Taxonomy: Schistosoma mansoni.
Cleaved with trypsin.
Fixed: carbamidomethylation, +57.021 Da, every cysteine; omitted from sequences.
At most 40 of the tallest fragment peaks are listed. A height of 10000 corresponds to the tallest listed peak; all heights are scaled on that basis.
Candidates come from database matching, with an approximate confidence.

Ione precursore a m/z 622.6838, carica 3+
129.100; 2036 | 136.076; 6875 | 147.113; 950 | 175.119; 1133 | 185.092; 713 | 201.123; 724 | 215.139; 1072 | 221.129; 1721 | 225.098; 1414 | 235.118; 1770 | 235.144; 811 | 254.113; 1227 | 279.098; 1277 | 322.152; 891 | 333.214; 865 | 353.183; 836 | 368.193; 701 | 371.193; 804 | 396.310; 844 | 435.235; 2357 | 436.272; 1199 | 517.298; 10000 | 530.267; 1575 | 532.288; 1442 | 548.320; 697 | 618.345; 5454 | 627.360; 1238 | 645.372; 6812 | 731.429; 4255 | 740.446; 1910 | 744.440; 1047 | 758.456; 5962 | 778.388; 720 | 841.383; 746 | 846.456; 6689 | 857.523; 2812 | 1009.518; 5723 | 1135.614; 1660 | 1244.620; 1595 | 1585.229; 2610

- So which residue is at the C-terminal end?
  Lysine, i.e. K.

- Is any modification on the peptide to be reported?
  The answer is no.

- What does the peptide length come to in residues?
  Length: 17 residues.

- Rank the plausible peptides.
  1) IPHSPIIVYDITPSSVK (secure)

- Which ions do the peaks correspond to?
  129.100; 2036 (?) | 136.076; 6875 (imm(Y)) | 147.113; 950 (y1) | 175.119; 1133 (?) | 185.092; 713 (SP internal) | 201.123; 724 (?) | 215.139; 1072 (IT internal) | 221.129; 1721 (?) | 225.098; 1414 (HS internal) | 235.118; 1770 (PH internal) | 235.144; 811 (?) | 254.113; 1227 (?) | 279.098; 1277 (YD internal) | 322.152; 891 (PHS internal) | 333.214; 865 (y3) | 353.183; 836 (?) | 368.193; 701 (?) | 371.193; 804 (PSSV internal) | 396.310; 844 (?) | 435.235; 2357 (b4) | 436.272; 1199 (?) | 517.298; 10000 (y5) | 530.267; 1575 (?) | 532.288; 1442 (b5) | 548.320; 697 (?) | 618.345; 5454 (y6) | 627.360; 1238 (b6-18) | 645.372; 6812 (b6) | 731.429; 4255 (y7) | 740.446; 1910 (b7-18) | 744.440; 1047 (?) | 758.456; 5962 (b7) | 778.388; 720 (?) | 841.383; 746 (?) | 846.456; 6689 (y8) | 857.523; 2812 (b8) | 1009.518; 5723 (y9) | 1135.614; 1660 (b10) | 1244.620; 1595 (?) | 1585.229; 2610 (?)

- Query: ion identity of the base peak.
  m/z 517.298 is y5: the last 5 residues (PSSVK), charge 1+.

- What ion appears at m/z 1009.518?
  m/z 1009.518: y9, the last 9 residues (YDITPSSVK), charge 1+.